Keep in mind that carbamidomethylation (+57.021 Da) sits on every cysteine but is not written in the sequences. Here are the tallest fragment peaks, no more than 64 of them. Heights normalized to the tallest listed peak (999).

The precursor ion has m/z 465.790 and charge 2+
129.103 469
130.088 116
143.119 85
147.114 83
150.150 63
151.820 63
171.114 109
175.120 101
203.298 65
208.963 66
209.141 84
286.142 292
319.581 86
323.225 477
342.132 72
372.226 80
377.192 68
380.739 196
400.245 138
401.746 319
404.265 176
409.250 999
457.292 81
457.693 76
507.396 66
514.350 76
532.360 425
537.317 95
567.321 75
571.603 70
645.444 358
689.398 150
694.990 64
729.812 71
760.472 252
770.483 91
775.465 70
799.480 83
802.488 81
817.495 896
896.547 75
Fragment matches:
mz,ion
129.103,y1-H2O
130.088,y1-NH3
143.119,a2
147.114,y1
171.114,b2
286.142,b3
323.225,y5(2+)
372.226,y6-NH3(2+)
380.739,y6(2+)
400.245,y7-H2O(2+)
404.265,y3
409.250,y7(2+)
514.350,y4-H2O
532.360,y4
645.444,y5
760.472,y6
799.480,y7-H2O
817.495,y7
Rank 1: IGDLKRTK
Certainty: almost certain, 99%
Molecular formula: C40H75N13O12; Calculated mass: 929.5658 Da; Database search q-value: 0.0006; Residues whose order the peaks leave open: R6-T7

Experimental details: Enzyme: trypsin. Tandem mass spectra were obtained on Orbitrap Exploris 480 by means of HCD fragmentation.